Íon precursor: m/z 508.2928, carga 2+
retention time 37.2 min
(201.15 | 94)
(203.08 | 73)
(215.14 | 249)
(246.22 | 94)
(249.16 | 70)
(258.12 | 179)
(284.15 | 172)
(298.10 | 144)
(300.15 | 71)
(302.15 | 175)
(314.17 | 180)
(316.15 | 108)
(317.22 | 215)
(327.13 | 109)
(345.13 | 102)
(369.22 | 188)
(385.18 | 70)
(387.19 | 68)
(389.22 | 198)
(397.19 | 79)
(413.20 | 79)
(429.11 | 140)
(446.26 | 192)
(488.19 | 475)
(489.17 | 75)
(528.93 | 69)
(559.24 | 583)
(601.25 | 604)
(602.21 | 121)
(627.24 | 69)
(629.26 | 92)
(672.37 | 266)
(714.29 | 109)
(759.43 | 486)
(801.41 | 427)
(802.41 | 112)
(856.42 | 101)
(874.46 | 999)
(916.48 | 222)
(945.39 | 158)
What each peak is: 389.22 = y3 +VDR, 488.19 = y4 +V, 601.25 = y5 +L, 714.29 = y6 +L, 801.41 = y7 +S, 916.48 = y8 +D, 215.14 = b2 +VD, 302.15 = b3 +S, 627.24 = b6 +LLV, 284.15 = b3-18, 397.19 = b4-18, 387.19 = a4, 489.17 = y4 13C, 602.21 = y5 13C, 802.41 = y7 13C
Peptide candidates:
1. VDSLLVVDR, probability 99%
Modified residues: none
Theoretical neutral mass: 1014.5710 Da
Precursor error: +0.1 ppm
Share of listed intensity explained: 39%
Bonds covered: 6 of 8
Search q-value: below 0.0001
Organism: Bacillus subtilis

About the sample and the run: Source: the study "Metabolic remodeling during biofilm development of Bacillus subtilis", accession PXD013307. The sample analysed here came from Bacillus subtilis subsp. subtilis NCIB 3610 = ATCC 6051 = DSM 10. Experimental condition: strain: NCIB 3610; material: pellicle biofilm cells; time: 28 h. The proteins had been digested by trypsin. The fragmentation method was HCD. MS2 resolution: low (0.5 m/z tolerance).